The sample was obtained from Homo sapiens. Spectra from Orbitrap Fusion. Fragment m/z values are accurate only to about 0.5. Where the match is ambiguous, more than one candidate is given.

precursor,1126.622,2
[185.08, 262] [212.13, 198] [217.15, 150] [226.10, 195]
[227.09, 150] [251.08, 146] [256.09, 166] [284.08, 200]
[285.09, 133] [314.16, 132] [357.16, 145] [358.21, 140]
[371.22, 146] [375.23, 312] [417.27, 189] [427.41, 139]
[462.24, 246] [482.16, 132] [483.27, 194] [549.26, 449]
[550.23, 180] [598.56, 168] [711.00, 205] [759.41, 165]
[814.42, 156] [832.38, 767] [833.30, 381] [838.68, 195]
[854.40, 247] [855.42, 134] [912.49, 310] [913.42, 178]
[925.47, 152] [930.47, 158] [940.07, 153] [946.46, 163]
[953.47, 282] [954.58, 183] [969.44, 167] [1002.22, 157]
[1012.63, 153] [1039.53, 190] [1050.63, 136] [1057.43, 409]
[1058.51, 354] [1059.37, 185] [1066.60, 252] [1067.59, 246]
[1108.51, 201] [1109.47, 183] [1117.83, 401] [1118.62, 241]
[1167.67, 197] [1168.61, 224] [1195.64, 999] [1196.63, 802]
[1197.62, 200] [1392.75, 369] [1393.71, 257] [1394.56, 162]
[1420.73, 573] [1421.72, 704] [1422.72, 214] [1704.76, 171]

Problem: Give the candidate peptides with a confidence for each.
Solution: HLR(+10)PGGILVLEPQPWSSYGK(+8) 99%

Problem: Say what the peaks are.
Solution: y2 (212.13), y3 (375.23), y4 (462.24), y5 (549.26), y7 (832.38), y9 (1057.43), b2 (251.08), b3 (417.27), b8 (854.40), b9 (953.47), b10 (1066.60), b11 (1195.64), b13 (1420.73), b13++ (711.00), b14++ (759.41), y3-H2O (357.16), y7-H2O (814.42), y9-H2O (1039.53), a9 (925.47), a11 (1167.67), a13 (1392.75), precursor-H2O++ (1117.83), y5 isotope (550.23), y7 isotope (833.30), b8 isotope (855.42), b9 isotope (954.58), b11 isotope (1196.63)

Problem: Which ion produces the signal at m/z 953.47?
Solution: m/z 953.47: b9, the first 9 residues (HLRPGGILV), charge 1+.